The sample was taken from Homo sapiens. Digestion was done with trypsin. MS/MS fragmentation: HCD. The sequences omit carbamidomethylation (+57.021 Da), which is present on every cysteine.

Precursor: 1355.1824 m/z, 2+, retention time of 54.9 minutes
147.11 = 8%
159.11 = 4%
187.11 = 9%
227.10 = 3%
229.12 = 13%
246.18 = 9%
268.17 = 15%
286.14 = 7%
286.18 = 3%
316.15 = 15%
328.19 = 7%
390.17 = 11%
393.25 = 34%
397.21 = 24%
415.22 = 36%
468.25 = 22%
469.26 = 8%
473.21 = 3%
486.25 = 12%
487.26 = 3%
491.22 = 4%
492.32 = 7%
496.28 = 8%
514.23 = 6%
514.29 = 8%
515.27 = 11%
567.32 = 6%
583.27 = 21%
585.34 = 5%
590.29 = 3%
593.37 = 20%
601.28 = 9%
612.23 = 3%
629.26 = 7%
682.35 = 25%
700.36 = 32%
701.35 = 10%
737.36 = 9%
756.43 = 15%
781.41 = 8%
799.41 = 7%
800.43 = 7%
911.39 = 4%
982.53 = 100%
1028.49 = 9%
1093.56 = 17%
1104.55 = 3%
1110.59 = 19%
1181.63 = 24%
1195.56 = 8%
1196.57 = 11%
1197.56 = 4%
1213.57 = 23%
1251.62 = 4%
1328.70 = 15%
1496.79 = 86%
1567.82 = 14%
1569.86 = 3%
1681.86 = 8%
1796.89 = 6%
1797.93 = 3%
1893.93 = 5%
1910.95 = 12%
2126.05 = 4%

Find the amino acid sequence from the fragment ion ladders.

Precursor (2+) at m/z 1355.1824: neutral mass 2708.350 Da.

y ions in order from the C-terminus, measured from water plus a proton (19.018):
y1 147.11: +128.09 = K
y2 246.18: +99.07 = V
y3 393.25: +147.07 = F
y4 492.32: +99.07 = V
y5 593.37: +101.05 = T
y6 756.43: +163.06 = Y
y8 982.53: +226.10 = possibly E + P (order not shown)
y9 1110.59: +128.06 = Q
y10 1181.63: +71.04 = A
y11 1328.70: +147.07 = F
y13 1496.79: +168.09 = possibly A + P (order not shown)
y14 1567.82: +71.03 = A
y15 1681.86: +114.04 = N
y16 1796.89: +115.03 = D
y17 1910.95: +114.06 = N
Gap from the last y ion to MH+: 798.41 = a gap that this step does not resolve

b ions read from the N-terminal end; the starting point is a proton (1.007):
b2 187.11: +186.10 = possibly S + V (order not shown)
b3 286.18: +99.07 = V
b4 415.22: +129.04 = E
b5 514.29: +99.07 = V
b6 585.34: +71.05 = A
b7 700.36: +115.02 = D
b8 799.41: +99.05 = V
b10 1028.49: +229.08 = possibly D + N (order not shown)
b12 1213.57: +185.08 = possibly A + N, or G + Q (order not shown)

Putting the steps together: {186.10}VEVADVNDNA{168.09}FAQ{226.10}YTVFVK. This is not a full sequence.

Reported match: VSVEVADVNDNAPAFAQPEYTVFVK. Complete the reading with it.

186.10: VS, 186.100 by calculation
168.09: PA, 168.090 by calculation
226.10: PE, 226.095 by calculation
Its calculated mass is 2708.333 Da, and the precursor gives 2708.350.

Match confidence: high, 99%
Fragment assignments: y1 +K (147.11) | y2 +V (246.18) | y3 +F (393.25) | y4 +V (492.32) | y5 +T (593.37) | y6 +Y (756.43) | y8 +PE (982.53) | y9 +Q (1110.59) | y10 +A (1181.63) | y11 +F (1328.70) | y13 +PA (1496.79) | y14 +A (1567.82) | y15 +N (1681.86) | y16 +D (1796.89) | y17 +N (1910.95) | b2 +VS (187.11) | b3 +V (286.18) | b4 +E (415.22) | b5 +V (514.29) | b6 +A (585.34) | b7 +D (700.36) | b8 +V (799.41) | b10 +ND (1028.49) | b12 +NA (1213.57) | y9-17 (1093.56) | y17-17 (1893.93) | b3-18 (268.17) | b4-18 (397.21) | b5-18 (496.28) | b6-18 (567.32) | b7-18 (682.35) | b8-18 (781.41) | b12-18 (1195.56) | b12-17 (1196.57) | a2 (159.11) | internal PE (227.10) | internal VE (229.12) | internal VAD (286.14) | internal SVE (316.15) | internal VEV (328.19) | internal PEY (390.17) | internal PEYT (491.22) | internal PEYTV (590.29) | internal PEYTVF (737.36)